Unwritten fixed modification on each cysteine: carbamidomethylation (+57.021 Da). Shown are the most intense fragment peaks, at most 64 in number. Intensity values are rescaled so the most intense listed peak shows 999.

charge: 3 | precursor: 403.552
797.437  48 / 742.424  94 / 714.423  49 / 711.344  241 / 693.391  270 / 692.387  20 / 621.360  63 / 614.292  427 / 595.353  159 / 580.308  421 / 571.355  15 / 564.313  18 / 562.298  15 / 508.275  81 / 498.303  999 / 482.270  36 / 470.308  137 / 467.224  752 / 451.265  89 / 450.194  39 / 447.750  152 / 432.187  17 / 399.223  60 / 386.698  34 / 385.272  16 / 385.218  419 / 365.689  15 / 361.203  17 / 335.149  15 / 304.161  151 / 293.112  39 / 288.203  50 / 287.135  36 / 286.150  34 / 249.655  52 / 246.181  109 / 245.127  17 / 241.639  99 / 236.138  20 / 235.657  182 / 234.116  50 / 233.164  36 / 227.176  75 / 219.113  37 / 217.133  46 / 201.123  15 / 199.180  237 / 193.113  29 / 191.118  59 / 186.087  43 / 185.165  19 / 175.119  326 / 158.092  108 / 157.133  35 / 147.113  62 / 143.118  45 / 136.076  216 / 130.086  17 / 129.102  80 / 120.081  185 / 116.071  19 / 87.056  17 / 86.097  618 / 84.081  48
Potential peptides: {"IRDLPFYER": "99%"}
Formula: C56H85N15O15; Explained intensity: 66%; Bond coverage: 6 of 8
Explained peaks:
175.119,y(1)
304.161,y(2)
467.224,y(3)
234.116,y(3)^2
614.292,y(4)
711.344,y(5)
385.218,b(3)
193.113,b(3)^2
498.303,b(4)
249.655,b(4)^2
595.353,b(5)
742.424,b(6)
158.092,y(1)-17
286.150,y(2)-18
287.135,y(2)-17
450.194,y(3)-17
470.308,a(4)
714.423,a(6)
217.133,internal-PF-28
245.127,internal-PF
293.112,internal-YE
482.270,internal-RDLP
86.097,L/I immonium
120.081,F immonium
136.076,Y immonium

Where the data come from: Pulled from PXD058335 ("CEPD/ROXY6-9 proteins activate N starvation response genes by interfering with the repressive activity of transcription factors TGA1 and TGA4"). The sample under study is from Arabidopsis thaliana. Sample conditions: strain: Col-0; material: root; treatment: biotin 150 µM, 1 h; extract: streptavidin pull-down of biotinylated proteins. The sample was digested using trypsin. The data come from Q Exactive HF. Fragment peaks have been charge-reduced to 1+ wherever their charge could be determined.